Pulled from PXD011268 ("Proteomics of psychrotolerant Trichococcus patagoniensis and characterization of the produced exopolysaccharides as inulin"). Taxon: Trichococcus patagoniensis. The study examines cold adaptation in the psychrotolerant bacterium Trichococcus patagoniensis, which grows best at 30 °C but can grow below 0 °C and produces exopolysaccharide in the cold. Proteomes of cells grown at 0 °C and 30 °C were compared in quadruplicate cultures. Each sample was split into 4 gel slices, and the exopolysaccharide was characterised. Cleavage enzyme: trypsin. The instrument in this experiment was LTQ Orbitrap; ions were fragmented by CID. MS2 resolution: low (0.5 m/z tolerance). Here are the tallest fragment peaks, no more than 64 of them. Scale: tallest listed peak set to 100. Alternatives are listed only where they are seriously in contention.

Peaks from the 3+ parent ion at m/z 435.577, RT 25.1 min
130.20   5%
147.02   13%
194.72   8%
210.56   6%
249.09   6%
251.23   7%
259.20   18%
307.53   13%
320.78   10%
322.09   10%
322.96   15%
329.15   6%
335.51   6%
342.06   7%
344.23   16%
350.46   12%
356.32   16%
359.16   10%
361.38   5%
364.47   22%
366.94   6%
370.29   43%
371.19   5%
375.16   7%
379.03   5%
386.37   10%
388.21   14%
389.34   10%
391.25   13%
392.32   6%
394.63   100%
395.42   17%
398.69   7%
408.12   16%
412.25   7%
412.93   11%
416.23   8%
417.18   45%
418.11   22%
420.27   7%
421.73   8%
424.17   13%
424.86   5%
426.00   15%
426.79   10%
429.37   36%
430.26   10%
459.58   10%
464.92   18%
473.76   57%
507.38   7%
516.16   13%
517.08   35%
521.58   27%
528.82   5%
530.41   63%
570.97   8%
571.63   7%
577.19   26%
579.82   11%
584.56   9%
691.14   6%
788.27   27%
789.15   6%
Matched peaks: 147.02 = y1, 194.72 = b3++, 259.20 = b4++, 307.53 = b5++, 342.06 = y3-NH3, 359.16 = y3, 364.47 = b6++, 388.21 = b3, 394.63 = y7++, 459.58 = y8++, 473.76 = b8++, 517.08 = b4, 530.41 = b9++, 577.19 = y5, 579.82 = b10++, 584.56 = y10++, 691.14 = y6, 788.27 = y7, 789.15 = y7 isotope
First choice: HLHEPNFALVK
Confidence: 0.99
Mods: none | Chemical formula: C61H93N17O15 | Calculated mass: 1303.7037 Da | Source protein: Putative dehydrogenase (C8U37_11045, A0A2T5IJY0) | Organism: Trichococcus patagoniensis | Measured neutral mass: 1303.709 Da | Residues whose order the peaks leave open: L2-H3, F7-A8